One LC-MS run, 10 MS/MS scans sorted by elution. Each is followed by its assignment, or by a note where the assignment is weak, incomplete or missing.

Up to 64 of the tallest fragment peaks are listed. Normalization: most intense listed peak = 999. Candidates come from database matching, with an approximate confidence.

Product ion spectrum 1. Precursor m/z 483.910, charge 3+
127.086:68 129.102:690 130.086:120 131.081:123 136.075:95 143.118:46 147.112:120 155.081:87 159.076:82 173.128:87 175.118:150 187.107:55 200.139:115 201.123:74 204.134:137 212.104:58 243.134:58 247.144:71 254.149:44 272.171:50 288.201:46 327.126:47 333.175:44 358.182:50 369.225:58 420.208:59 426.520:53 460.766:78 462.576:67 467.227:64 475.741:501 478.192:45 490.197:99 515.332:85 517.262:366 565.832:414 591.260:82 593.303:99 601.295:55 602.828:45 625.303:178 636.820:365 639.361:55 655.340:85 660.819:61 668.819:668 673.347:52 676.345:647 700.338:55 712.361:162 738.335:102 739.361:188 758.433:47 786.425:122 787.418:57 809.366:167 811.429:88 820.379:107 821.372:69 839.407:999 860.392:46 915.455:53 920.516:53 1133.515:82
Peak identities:
* 129.102 = y1-H2O
* 130.086 = y1-NH3
* 147.112 = y1
* 173.128 = a2
* 187.107 = y2-NH3
* 201.123 = b2
* 204.134 = y2
* 333.175 = y3
* 358.182 = SNR internal
* 420.208 = y4
* 462.576 = precursor-CH4SO(3+)
* 517.262 = y5
* 593.303 = y11-CH4SO(2+)
* 625.303 = y11(2+)
* 636.820 = y12-CH4SO(2+)
* 639.361 = b6
* 668.819 = y12(2+)
* 758.433 = a7
* 786.425 = b7
* 915.455 = b8-H2O
What it could be:
1. LSNRPAFM(+15.99)PSEGK - weak, 50%
2. ISNRPAFM(+15.99)PSEGK - weak, 50%

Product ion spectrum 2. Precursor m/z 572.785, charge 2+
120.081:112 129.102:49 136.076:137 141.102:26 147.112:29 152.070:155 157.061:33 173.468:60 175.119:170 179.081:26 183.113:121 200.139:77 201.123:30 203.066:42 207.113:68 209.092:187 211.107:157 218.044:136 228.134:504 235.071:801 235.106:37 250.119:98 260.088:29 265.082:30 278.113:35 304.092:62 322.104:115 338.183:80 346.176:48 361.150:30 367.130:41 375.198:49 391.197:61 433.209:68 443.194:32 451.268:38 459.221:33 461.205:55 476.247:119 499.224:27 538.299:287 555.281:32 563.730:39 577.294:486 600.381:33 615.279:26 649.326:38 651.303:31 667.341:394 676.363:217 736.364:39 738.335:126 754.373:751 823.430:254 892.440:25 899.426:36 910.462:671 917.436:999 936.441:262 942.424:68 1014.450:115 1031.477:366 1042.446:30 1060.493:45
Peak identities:
* 136.076 = imm Y
* 175.119 = y1
* 183.113 = SL-H2O internal
* 200.139 = a2
* 201.123 = SL internal
* 211.107 = b2-NH3
* 228.134 = b2
* 250.119 = NY-CO internal
* 278.113 = NY internal
* 338.183 = y2
* 391.197 = b3
* 451.268 = y3
* 459.221 = y7(2+)
* 461.205 = b4-NH3
* 538.299 = y4
* 649.326 = y5-H2O
* 667.341 = y5
* 736.364 = y6-H2O
* 754.373 = y6
* 899.426 = y7-H2O
* 917.436 = y7
* 1014.450 = y8-NH3
* 1031.477 = y8
What it could be:
1. INYSESLYR - very strong, 99%

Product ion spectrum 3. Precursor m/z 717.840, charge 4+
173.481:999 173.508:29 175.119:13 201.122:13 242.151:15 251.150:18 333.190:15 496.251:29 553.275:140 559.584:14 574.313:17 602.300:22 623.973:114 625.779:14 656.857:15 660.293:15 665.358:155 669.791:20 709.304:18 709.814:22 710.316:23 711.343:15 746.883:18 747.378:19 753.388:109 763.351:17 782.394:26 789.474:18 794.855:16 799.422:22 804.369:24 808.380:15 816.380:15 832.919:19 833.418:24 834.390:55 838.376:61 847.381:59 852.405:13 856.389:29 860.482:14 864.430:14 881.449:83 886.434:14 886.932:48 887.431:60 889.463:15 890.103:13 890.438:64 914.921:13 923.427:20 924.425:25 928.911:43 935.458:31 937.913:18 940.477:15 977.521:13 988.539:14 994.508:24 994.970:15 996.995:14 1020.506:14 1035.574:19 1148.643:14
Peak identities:
* 175.119 = y1
* 251.150 = b2
* 333.190 = y3
* 496.251 = y4
* 553.275 = y5
* 625.779 = b10(2+)
* 660.293 = b11-H2O(2+)
* 709.814 = b12-H2O(2+)
* 710.316 = b12-NH3(2+)
* 753.388 = y7
* 847.381 = b15-H2O(2+)
* 856.389 = b15(2+)
* 864.430 = y8-NH3
* 881.449 = y8
* 928.911 = b16-H2O(2+)
* 937.913 = b16(2+)
* 977.521 = y9-NH3
What it could be:
1. LHC(+58.01)LQNHM(+15.99)QASVSTSYLQSLGYSAR - strong, 90%

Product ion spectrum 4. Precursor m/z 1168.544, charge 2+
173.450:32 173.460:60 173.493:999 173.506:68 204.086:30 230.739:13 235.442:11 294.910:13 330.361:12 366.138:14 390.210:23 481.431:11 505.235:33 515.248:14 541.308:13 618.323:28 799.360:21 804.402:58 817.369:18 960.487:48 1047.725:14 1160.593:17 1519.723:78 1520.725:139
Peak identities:
* 390.210 = y4
* 505.235 = y5
* 515.248 = b5
* 618.323 = y6
* 799.360 = b8-H2O
* 804.402 = y7
* 817.369 = b8
* 960.487 = y9
* 1160.593 = y11
* 1519.723 = y14
* 1520.725 = y14 M+1
What it could be:
1. VASEQSSQPTC(+58.01)TVGVWIDAGSR - strong, 90%

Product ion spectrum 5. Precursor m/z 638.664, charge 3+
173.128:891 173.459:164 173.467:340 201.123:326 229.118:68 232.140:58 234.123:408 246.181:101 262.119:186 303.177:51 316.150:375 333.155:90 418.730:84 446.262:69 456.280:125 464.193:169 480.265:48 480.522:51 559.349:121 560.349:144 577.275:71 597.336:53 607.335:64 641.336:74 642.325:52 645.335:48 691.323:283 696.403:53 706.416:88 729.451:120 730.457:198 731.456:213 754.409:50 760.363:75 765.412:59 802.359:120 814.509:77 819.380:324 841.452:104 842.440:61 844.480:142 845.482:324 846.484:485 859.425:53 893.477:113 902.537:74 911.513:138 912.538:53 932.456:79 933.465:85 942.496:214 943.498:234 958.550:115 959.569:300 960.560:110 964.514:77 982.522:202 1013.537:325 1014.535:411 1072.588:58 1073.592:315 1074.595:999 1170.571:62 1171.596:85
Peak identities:
* 232.140 = y2
* 303.177 = y3
* 464.193 = y4
* 577.275 = y5
* 607.335 = b6-H2O
* 691.323 = y6
* 696.403 = b7
* 765.412 = b8-H2O
* 802.359 = y7-NH3
* 819.380 = y7
* 893.477 = b10-H2O
* 932.456 = y8
* 933.465 = y8 M+1
* 964.514 = b11-H2O
* 982.522 = b11
What it could be:
1. TPAILEASAGAIQNLC(+58.01)AGR - strong, 90%

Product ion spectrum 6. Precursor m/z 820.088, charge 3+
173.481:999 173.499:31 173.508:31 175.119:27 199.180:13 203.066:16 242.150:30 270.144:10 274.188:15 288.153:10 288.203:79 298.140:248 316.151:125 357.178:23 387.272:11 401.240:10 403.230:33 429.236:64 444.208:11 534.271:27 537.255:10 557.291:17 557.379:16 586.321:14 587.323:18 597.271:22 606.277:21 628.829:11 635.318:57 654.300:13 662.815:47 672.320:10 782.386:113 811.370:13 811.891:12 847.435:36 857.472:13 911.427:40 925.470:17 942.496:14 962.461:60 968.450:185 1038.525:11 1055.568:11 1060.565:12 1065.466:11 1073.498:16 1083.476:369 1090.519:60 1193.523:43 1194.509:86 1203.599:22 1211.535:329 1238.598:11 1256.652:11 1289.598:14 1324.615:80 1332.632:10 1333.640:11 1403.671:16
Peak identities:
* 175.119 = y1
* 274.188 = y2
* 387.272 = y3
* 537.255 = y9-NH3(2+)
* 557.379 = y5
* 847.435 = y7
* 925.470 = b8-NH3
* 942.496 = b8
* 962.461 = y8
* 1055.568 = b9
* 1073.498 = y9-NH3
* 1090.519 = y9
* 1203.599 = y10
* 1332.632 = y11
* 1333.640 = y11 M+1
* 1403.671 = y12
What it could be:
1. QNLSKEELIAELQDC(+58.01)EGLIVR - strong, 90%
Probable second peptide in the scan: DSLLQDGEFTMDLR [z=2] - b2 203.066, y2 288.203, b3 316.151, y3 403.230, b4 429.236, y4 534.271, b5 557.291, y5 635.318, b6 672.320, y6 782.386, y7 911.427, y8 968.450, y9 1083.476, y10 1211.535, y11 1324.615

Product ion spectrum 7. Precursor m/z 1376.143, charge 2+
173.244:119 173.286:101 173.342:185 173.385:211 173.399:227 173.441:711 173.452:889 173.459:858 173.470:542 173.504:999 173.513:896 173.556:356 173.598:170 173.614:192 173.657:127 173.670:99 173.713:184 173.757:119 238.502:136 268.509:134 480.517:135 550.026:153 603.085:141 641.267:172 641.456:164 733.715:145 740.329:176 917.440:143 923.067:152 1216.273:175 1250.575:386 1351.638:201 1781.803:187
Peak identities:
* 641.267 = y5
* 740.329 = y6
* 1250.575 = y11
* 1351.638 = y12
* 1781.803 = y16
What it could be:
1. IDATQVEVNPFGETPEGQVVC(+58.01)FDAK - weak, 60%

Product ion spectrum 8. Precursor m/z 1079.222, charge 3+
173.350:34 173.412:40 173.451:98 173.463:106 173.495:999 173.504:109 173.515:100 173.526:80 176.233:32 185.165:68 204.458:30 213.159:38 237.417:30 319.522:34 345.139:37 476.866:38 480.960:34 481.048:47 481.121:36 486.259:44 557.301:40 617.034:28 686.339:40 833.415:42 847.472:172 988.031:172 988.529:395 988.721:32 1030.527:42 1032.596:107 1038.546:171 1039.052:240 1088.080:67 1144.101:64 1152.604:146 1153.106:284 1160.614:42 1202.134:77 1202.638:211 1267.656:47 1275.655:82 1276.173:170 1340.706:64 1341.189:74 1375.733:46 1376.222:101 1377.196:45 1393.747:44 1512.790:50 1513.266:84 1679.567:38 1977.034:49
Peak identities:
* 185.165 = a2
* 213.159 = b2
* 486.259 = b5
* 557.301 = b6
* 686.339 = b7
* 833.415 = b8
* 847.472 = y7
* 988.031 = y17(2+)
* 988.529 = y17(2+) M+1
* 1032.596 = y9
* 1038.546 = y18(2+)
* 1039.052 = y18(2+) M+1
* 1088.080 = y19(2+)
* 1144.101 = y20-NH3(2+)
* 1152.604 = y20(2+)
* 1153.106 = y20(2+) M+1
* 1202.134 = y21(2+)
* 1202.638 = y21(2+) M+1
* 1275.655 = y22(2+)
* 1340.706 = b13-H2O
* 1375.733 = y12-H2O
* 1393.747 = y12
What it could be:
1. IVSGEAEFVEVTPENLQDFVGKPVFTVER - strong, 90%

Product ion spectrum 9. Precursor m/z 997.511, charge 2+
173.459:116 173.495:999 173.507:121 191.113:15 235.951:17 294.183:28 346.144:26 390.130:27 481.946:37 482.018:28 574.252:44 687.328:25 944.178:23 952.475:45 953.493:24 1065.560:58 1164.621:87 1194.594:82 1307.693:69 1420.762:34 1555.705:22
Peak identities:
* 294.183 = y2
* 346.144 = b3
* 574.252 = b5
* 687.328 = b6
* 952.475 = y8
* 953.493 = y16-NH3(2+)
* 1065.560 = y9
* 1194.594 = y10
* 1307.693 = y11
* 1420.762 = y12
What it could be:
1. ALC(+58.01)LDLLELNTTNEVFK - strong, 90%

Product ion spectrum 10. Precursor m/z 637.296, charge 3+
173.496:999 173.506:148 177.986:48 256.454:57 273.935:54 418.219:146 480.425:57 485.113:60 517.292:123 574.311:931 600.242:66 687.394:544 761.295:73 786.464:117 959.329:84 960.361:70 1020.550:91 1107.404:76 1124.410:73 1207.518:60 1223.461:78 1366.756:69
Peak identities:
* 418.219 = y3
* 517.292 = y4
* 574.311 = y5
* 687.394 = y6
* 786.464 = y7
* 959.329 = b9-H2O
* 1020.550 = y9
* 1107.404 = b10-NH3
* 1124.410 = b10
What it could be:
1. GANEC(+58.01)DIESFVLGVWGR - strong, 90%

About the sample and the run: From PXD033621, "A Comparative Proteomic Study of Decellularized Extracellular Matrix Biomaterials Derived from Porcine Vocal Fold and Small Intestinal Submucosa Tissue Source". Taxon: Sus scrofa. Experimental condition: material: vocal fold; treatment: decellularized. The digestion used trypsin. The peptides were measured on Orbitrap Fusion.